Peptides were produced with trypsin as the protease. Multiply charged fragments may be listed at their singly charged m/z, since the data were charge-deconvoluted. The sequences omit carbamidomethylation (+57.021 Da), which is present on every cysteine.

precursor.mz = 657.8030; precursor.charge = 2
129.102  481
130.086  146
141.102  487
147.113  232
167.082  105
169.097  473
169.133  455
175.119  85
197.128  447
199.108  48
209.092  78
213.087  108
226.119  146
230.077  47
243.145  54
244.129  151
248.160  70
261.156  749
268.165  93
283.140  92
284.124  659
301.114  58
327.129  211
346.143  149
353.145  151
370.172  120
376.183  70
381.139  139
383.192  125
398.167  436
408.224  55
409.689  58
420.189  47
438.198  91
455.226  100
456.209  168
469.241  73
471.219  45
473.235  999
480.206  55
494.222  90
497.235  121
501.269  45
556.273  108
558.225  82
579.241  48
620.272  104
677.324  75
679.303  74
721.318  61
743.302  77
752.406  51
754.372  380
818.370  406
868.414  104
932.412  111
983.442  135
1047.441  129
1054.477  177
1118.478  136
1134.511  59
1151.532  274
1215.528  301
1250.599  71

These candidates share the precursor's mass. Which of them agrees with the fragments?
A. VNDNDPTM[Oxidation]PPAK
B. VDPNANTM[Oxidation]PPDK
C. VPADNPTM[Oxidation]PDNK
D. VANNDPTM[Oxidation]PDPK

Chosen: C (VPADNPTM[Oxidation]PDNK). The b and y ion matches total 3 for A, 5 for B, 16 for C and 2 for D.

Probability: 99%
Explained peaks:
| m/z | ion |
|---|---|
| 147.113 | y_1 |
| 261.156 | y_2 |
| 376.183 | y_3 |
| 473.235 | y_4 |
| 620.272 | y_5 |
| 721.318 | y_6 |
| 818.370 | y_7 |
| 409.689 | y_7²⁺ |
| 932.412 | y_8 |
| 1047.441 | y_9 |
| 1118.478 | y_10 |
| 1215.528 | y_11 |
| 197.128 | b_2 |
| 268.165 | b_3 |
| 383.192 | b_4 |
| 497.235 | b_5 |
| 129.102 | y_1-H2O |
| 130.086 | y_1-NH3 |
| 243.145 | y_2-H2O |
| 244.129 | y_2-NH3 |
| 455.226 | y_4-H2O |
| 456.209 | y_4-NH3 |
| 556.273 | y_5-CH4SO |
| 754.372 | y_7-CH4SO |
| 868.414 | y_8-CH4SO |
| 983.442 | y_9-CH4SO |
| 1054.477 | y_10-CH4SO |
| 1151.532 | y_11-CH4SO |
| 480.206 | b_5-NH3 |
| 677.324 | b_7-H2O |
| 169.133 | a_2 |
| 469.241 | a_5 |
| 141.102 | PA-CO internal |
| 169.097 | PA internal |
| 199.108 | PT internal |
| 213.087 | PD internal |
| 230.077 | DN internal |
| 284.124 | PAD internal |
| 301.114 | ADN internal |
| 327.129 | DNP internal |
| 346.143 | PTM[Oxidation] internal |
| 398.167 | PADN internal |
| 558.225 | PTM[Oxidation]PD internal |